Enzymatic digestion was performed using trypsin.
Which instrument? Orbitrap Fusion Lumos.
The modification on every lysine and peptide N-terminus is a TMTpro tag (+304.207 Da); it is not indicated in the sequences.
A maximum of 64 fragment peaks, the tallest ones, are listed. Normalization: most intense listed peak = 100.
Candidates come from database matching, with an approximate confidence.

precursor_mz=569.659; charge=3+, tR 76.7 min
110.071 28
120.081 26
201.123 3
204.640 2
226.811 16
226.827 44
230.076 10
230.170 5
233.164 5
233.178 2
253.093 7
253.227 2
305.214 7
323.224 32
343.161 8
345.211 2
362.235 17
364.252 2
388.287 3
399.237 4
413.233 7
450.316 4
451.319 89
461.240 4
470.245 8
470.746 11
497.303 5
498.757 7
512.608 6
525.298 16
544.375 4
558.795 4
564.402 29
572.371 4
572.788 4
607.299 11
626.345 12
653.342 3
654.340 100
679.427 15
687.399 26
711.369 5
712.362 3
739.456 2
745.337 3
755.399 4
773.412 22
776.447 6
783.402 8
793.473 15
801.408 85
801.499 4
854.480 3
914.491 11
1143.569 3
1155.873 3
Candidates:
1) GYEFINDIK | secure
PTMs: only the fixed ones
Chemical formula: C67[13C]14H125N13[15N]4O22
Backbone bonds with an ion: 8 of 8
Order not shown by the fragments: none
Ion assignments:
120.081,Imm-F
230.076,internal-ND
305.214,whole tag
343.161,internal-IND
362.235,b1+
451.319,y1+
497.303,a2+
525.298,b2+
564.402,y2+
626.345,a3+
654.340,b3+
679.427,y3+
773.412,a4+
776.447,y4-NH3+
783.402,b4-H2O+
793.473,y4+
801.408,b4+
914.491,b5+
1143.569,b7+